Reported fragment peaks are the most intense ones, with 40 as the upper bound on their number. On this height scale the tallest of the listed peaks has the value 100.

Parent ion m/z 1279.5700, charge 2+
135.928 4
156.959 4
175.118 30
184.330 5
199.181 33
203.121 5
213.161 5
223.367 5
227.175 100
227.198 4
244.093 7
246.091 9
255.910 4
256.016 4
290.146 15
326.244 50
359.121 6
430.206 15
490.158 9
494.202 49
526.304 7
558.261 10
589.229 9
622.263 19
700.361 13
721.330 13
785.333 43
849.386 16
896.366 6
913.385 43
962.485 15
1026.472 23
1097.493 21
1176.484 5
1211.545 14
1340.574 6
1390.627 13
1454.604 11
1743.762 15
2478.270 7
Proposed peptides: {"ILVMNEDGTMNENALQYQGM(+15.99)DR": 0.99}
PTMs: oxidation on M20
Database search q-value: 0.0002
Taxon: Bacillus subtilis
Fragment annotation: 227.175 (b2); 326.244 (b3); 494.202 (y4); 913.385 (y7); 785.333 (y6); 199.181 (a2); 175.118 (y1); 1026.472 (y8); 1097.493 (y9); 622.263 (y5); 849.386 (y7-CH4SO); 430.206 (y4-CH4SO); 290.146 (y2); 1743.762 (y15); 1211.545 (y10); 700.361 (b6); 721.330 (y6-CH4SO); 1390.627 (y12-CH4SO); 1454.604 (y12); 558.261 (y5-CH4SO); 490.158 (MNED internal); 246.091 (MN internal); 244.093 (NE internal); 896.366 (y7-NH3); 1340.574 (y11); 359.121 (NED internal); 213.161 (LV internal)

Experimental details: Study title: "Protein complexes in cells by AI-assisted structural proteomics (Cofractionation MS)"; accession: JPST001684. The sample was taken from Bacillus subtilis subsp. subtilis str. 168. Sample details: strain: 168. Protease for the digest: trypsin. Mass spectrometer used: Q Exactive.